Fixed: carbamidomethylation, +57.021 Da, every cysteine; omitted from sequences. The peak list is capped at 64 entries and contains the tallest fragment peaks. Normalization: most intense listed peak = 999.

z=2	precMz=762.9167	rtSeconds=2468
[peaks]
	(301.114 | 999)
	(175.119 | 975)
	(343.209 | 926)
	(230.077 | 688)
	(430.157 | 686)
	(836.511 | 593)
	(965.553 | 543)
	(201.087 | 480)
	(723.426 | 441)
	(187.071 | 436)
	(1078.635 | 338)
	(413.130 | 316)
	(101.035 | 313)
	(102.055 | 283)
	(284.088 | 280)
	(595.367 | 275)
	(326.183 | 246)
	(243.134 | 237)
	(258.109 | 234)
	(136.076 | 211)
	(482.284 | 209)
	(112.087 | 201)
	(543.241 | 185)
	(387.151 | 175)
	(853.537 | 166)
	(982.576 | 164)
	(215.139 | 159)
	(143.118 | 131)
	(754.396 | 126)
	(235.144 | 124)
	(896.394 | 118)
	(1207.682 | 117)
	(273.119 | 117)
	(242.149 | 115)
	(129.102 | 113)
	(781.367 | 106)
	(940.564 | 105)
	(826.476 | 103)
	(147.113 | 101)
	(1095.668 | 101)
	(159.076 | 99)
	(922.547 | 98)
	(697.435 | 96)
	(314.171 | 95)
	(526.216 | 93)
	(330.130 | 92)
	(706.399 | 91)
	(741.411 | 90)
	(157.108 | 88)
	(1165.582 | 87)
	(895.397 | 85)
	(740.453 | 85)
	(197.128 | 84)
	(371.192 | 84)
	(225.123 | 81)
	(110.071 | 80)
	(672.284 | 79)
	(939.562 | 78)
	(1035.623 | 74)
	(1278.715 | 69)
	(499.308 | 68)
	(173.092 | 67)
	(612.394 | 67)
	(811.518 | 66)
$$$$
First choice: [Carbamyl]-GEAELELQLRPAR
How sure: 99%
Modifications: carbamylation on the N-terminus
Elemental formula: C64H109N21O22
Monoisotopic mass: 1523.8056 Da
Precursor mass error: +8.7 ppm
Explained intensity: 76%
Backbone bonds with an ion: 11 of 12
From protein: Polyunsaturated fatty acid lipoxygenase ALOX12 (ALOX12, P18054)
Location: 31-43
Observed mass: 1523.819 Da
Order not fixed by the main ion series: P11-A12
Peak assignments: 101.035 [b1], 102.055 [imm(E)], 112.087 [imm(R-NH3)], 157.108 [y1-H2O], 173.092 [internal-EA-CO], 175.119 [y1], 201.087 [internal-EA], 215.139 [internal-EL-CO], 225.123 [internal-EL-H2O], 230.077 [b2], 242.149 [internal-LQ], 243.134 [internal-EL], 273.119 [a3], 301.114 [b3], 314.171 [internal-AEL], 326.183 [y3-NH3], 330.130 [internal-EAE], 343.209 [y3], 371.192 [internal-ELQ], 430.157 [b4], 482.284 [y4-NH3], 499.308 [y4], 543.241 [b5], 595.367 [y5-NH3], 612.394 [y5], 672.284 [b6], 723.426 [y6-NH3], 740.453 [y6], 754.396 [p-NH3^2], 836.511 [y7-NH3], 853.537 [y7], 896.394 [b8-NH3], 965.553 [y8-NH3], 982.576 [y8], 1078.635 [y9-NH3], 1095.668 [y9], 1165.582 [b10-NH3], 1207.682 [y10-NH3], 1278.715 [y11-NH3]

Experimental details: This one is from Homo sapiens. Sample details: clinical group: histologically normal; time: adult; material: platelets; extract: basic reversed-phase peptide fractionation; method: basic reversed-phase fractionation, LTQ Orbitrap Velos; fraction: 16. Protein cleavage by trypsin. Dissociation method: HCD.